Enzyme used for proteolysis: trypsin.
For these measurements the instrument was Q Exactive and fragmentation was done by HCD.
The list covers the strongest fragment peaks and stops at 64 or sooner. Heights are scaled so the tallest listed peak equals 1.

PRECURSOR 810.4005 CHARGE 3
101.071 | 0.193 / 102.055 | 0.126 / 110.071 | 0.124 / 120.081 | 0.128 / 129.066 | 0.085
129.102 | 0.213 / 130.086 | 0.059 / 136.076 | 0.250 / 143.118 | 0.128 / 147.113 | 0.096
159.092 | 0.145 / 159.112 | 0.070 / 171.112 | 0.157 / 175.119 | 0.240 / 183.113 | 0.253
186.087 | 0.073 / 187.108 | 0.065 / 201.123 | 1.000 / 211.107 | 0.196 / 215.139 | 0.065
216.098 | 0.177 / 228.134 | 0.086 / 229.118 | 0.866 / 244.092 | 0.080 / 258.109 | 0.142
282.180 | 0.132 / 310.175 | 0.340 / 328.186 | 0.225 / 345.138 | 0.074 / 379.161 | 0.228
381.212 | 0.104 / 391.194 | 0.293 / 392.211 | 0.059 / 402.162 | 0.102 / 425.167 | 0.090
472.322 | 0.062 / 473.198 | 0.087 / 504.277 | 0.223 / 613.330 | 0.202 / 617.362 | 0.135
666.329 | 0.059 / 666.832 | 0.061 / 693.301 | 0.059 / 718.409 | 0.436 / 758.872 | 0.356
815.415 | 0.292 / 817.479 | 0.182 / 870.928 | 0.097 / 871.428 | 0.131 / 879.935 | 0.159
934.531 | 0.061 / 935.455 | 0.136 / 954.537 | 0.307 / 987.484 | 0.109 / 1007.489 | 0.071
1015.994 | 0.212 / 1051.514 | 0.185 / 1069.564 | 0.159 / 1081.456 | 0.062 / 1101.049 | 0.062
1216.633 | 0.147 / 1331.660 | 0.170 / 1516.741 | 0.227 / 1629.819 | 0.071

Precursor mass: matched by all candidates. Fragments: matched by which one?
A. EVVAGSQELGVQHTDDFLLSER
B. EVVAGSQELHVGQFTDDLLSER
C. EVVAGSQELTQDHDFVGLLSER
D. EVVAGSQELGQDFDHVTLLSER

D, namely EVVAGSQELGQDFDHVTLLSER.

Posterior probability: 99%
Ions assigned:
| m/z | ion |
|---|---|
| 101.071 | Imm-Q |
| 102.055 | a1 |
| 110.071 | Imm-H |
| 120.081 | Imm-F |
| 129.066 | internal-AG |
| 143.118 | internal-VA-CO |
| 171.112 | internal-VA |
| 175.119 | y1 |
| 186.087 | internal-GQ |
| 201.123 | a2 |
| 211.107 | b2-H2O |
| 215.139 | internal-TL |
| 216.098 | internal-SQ |
| 228.134 | internal-VAG |
| 229.118 | b2 |
| 244.092 | internal-QD |
| 258.109 | internal-QE |
| 310.175 | b3-H2O |
| 328.186 | b3 |
| 345.138 | internal-SQE |
| 381.212 | b4-H2O |
| 391.194 | y3 |
| 402.162 | internal-GSQE |
| 504.277 | y4 |
| 617.362 | y5 |
| 666.329 | y11^2+ |
| 666.832 | y11^2+ iso1 |
| 718.409 | y6 |
| 758.872 | y13^2+ |
| 815.415 | y14^2+ |
| 817.479 | y7 |
| 870.928 | y15-H2O^2+ |
| 871.428 | y15-NH3^2+ |
| 879.935 | y15^2+ |
| 935.455 | y16-NH3^2+ |
| 954.537 | y8 |
| 987.484 | y17^2+ |
| 1007.489 | y18-NH3^2+ |
| 1015.994 | y18^2+ |
| 1051.514 | y19^2+ |
| 1069.564 | y9 |
| 1101.049 | y20^2+ |
| 1216.633 | y10 |
| 1331.660 | y11 |
| 1516.741 | y13 |
| 1629.819 | y14 |